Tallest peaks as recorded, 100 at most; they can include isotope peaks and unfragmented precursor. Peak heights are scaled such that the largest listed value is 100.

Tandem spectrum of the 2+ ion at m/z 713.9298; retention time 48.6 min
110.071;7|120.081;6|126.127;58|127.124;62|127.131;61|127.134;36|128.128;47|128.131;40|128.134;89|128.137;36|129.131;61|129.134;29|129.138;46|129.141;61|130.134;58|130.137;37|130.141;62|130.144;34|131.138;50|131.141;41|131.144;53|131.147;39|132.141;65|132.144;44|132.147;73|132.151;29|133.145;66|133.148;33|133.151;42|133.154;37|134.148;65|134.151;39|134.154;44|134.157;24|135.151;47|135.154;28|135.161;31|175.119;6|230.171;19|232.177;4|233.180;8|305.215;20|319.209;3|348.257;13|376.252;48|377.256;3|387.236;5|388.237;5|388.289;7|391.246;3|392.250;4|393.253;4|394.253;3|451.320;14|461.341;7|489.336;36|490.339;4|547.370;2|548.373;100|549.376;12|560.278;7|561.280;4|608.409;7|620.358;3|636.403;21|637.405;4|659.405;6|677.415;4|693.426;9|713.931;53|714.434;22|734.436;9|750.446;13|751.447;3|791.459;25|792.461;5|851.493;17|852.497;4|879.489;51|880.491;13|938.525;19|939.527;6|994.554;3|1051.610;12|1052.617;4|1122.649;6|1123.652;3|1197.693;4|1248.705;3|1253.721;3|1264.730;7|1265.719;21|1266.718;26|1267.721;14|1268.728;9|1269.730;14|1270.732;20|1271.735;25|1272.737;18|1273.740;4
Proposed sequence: (+304.21)-ALFGGEPK(+304.21) (almost certain, 99%)
Calculated mass: 1425.8477 Da; Precursor mass error: -1.9 ppm; Intensity explained: 89%; Cleavages seen: 7 of 7; Order taken from the database: none
Labelled peaks: 548.373 -> y2, 128.134 -> tag reporter, 132.147 -> tag reporter, 133.145 -> tag reporter, 134.148 -> tag reporter, 132.141 -> tag reporter, 127.124 -> tag reporter, 130.141 -> tag reporter, 129.141 -> tag reporter, 129.131 -> tag reporter, 127.131 -> tag reporter, 130.134 -> tag reporter, 126.127 -> tag reporter, 131.144 -> tag reporter, 713.931 -> parent^2+, 879.489 -> b6, 131.138 -> tag reporter, 376.252 -> b1, 128.128 -> tag reporter, 135.151 -> tag reporter, 129.138 -> tag reporter, 134.154 -> tag reporter, 132.144 -> tag reporter, 133.151 -> tag reporter, 131.141 -> tag reporter, 128.131 -> tag reporter, 131.147 -> tag reporter, 134.151 -> tag reporter, 133.154 -> tag reporter, 130.137 -> tag reporter, 489.336 -> b2, 127.134 -> tag reporter, 128.137 -> tag reporter, 130.144 -> tag reporter, 133.148 -> tag reporter, 135.161 -> tag reporter, 132.151 -> tag reporter, 129.134 -> tag reporter, 135.154 -> tag reporter, 791.459 -> y5, 134.157 -> tag reporter, 714.434 -> parent^2+ isotope, 636.403 -> b3, 305.215 -> intact tag, 938.525 -> y6, 851.493 -> a6, 451.320 -> y1, 750.446 -> b5, 880.491 -> b6 isotope, 348.257 -> a1, 549.376 -> y2 isotope, 1051.610 -> y7, 734.436 -> y4, 693.426 -> b4, 461.341 -> a2, 608.409 -> a3, 120.081 -> imm F, 939.527 -> y6 isotope, 659.405 -> y3-18, 792.461 -> y5 isotope, 637.405 -> b3 isotope, 677.415 -> y3, 852.497 -> a6 isotope, 1052.617 -> y7 isotope, 490.339 -> b2 isotope, 377.256 -> b1 isotope, 751.447 -> b5 isotope

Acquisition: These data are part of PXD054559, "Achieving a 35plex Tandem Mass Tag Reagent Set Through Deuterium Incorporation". This one is from Homo sapiens. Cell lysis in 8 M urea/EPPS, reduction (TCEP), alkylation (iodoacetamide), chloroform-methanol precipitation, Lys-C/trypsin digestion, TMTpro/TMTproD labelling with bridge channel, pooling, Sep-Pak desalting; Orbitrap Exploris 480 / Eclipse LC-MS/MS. Conditions of this sample: material: cells. Digestion enzyme: trypsin. Peptide fragmentation: HCD.